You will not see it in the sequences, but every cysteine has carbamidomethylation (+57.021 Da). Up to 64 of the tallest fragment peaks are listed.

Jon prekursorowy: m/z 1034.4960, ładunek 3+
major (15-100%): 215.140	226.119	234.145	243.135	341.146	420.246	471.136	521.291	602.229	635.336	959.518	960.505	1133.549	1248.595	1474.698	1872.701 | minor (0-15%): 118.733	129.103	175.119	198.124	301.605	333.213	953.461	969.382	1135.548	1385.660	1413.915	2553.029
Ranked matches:
#1 IEEDDVEKDKLADQPQDSSPQVNTSVSK | high
Formula: C128H209N35O54 | Error: -0.7 ppm | Share of listed intensity explained: 70% | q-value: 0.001 | Source protein: 3-isopropylmalate dehydratase (leu-2, Q7RZ87) | Stretches of unproven order: I1-E2, E3-D5, V6-A12, D13-Q16, D17-S19, P20-V22, S27-K28
Peaks accounted for: 129.103: y1-H2O | 198.124: QP-CO internal | 215.140: a2 | 226.119: QP internal | 234.145: y2 | 243.135: b2 | 333.213: y3 | 341.146: DQP internal | 420.246: y4 | 521.291: y5 | 602.229: b5 | 635.336: y6 | 959.518: y9 | 1248.595: y12 | 1385.660: b12

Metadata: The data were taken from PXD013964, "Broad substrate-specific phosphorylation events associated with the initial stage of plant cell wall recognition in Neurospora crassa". The sample material stems from Neurospora crassa. Mycelia lysed, reduced, alkylated, trypsin digested, C18 desalted; 200 µg peptides enriched for phosphopeptides by Fe3+-NTA IMAC; label-free LC-MS/MS on Q Exactive (HF) for global and phospho-proteome. Experimental condition: strain: FGSC 2489; genotype: wild type; medium: Vogel's salts, pre-grown on 2% sucrose; treatment: cellobiose; dose: 0.5%; time: 2 minute. Proteins were proteolysed with trypsin.